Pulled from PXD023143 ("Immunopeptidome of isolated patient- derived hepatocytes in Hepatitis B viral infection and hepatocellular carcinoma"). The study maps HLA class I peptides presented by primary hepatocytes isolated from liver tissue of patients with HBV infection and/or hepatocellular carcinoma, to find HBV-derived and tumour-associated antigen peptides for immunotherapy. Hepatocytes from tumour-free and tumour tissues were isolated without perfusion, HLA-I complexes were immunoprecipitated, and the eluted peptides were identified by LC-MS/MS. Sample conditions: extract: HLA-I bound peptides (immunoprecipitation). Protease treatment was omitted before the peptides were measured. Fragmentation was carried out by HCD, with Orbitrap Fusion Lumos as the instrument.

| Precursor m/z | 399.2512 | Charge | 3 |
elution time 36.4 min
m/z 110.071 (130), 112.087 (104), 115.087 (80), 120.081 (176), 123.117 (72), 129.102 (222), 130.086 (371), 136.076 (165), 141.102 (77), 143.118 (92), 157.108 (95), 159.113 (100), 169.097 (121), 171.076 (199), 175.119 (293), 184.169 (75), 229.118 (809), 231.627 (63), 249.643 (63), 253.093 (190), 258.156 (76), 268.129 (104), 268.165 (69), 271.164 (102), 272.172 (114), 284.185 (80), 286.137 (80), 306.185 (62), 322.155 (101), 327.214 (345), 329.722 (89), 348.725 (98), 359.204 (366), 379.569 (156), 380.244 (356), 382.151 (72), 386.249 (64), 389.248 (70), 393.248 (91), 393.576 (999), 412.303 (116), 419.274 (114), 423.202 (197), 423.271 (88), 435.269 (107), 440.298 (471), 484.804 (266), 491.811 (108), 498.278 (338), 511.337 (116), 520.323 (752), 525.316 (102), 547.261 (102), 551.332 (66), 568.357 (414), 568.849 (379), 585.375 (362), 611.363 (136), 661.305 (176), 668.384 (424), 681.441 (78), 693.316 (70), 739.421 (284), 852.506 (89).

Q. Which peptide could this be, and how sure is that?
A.
#1 RAVLAGLRSPR	0.99

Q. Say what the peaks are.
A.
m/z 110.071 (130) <unknown>, 112.087 (104) <imm R-NH3>, 115.087 (80) <unknown>, 120.081 (176) <unknown>, 123.117 (72) <unknown>, 129.102 (222) <unknown>, 130.086 (371) <unknown>, 136.076 (165) <unknown>, 141.102 (77) <unknown>, 143.118 (92) <unknown>, 157.108 (95) <y1-H2O>, 159.113 (100) <unknown>, 169.097 (121) <unknown>, 171.076 (199) <unknown>, 175.119 (293) <y1>, 184.169 (75) <unknown>, 229.118 (809) <unknown>, 231.627 (63) <unknown>, 249.643 (63) <y4-NH3++>, 253.093 (190) <unknown>, 258.156 (76) <y4++>, 268.129 (104) <unknown>, 268.165 (69) <unknown>, 271.164 (102) <unknown>, 272.172 (114) <y2>, 284.185 (80) <unknown>, 286.137 (80) <unknown>, 306.185 (62) <y5-NH3++>, 322.155 (101) <unknown>, 327.214 (345) <b3>, 329.722 (89) <unknown>, 348.725 (98) <unknown>, 359.204 (366) <y3>, 379.569 (156) <unknown>, 380.244 (356) <unknown>, 382.151 (72) <unknown>, 386.249 (64) <unknown>, 389.248 (70) <unknown>, 393.248 (91) <precursor-H2O+++>, 393.576 (999) <precursor-NH3+++>, 412.303 (116) <a4>, 419.274 (114) <b8++>, 423.202 (197) <unknown>, 423.271 (88) <b4-NH3>, 435.269 (107) <y8++>, 440.298 (471) <b4>, 484.804 (266) <y9++>, 491.811 (108) <unknown>, 498.278 (338) <y4-NH3>, 511.337 (116) <b5>, 520.323 (752) <y10++>, 525.316 (102) <unknown>, 547.261 (102) <unknown>, 551.332 (66) <b6-NH3>, 568.357 (414) <b6>, 568.849 (379) <unknown>, 585.375 (362) <unknown>, 611.363 (136) <y5-NH3>, 661.305 (176) <unknown>, 668.384 (424) <y6-NH3>, 681.441 (78) <b7>, 693.316 (70) <unknown>, 739.421 (284) <y7-NH3>, 852.506 (89) <y8-NH3>.

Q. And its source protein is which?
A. Protein-tyrosine sulfotransferase 2 (TPST2, O60704), residues 32 to 42.

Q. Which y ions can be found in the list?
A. y1, y2, y3, y4, y8, y9 and y10.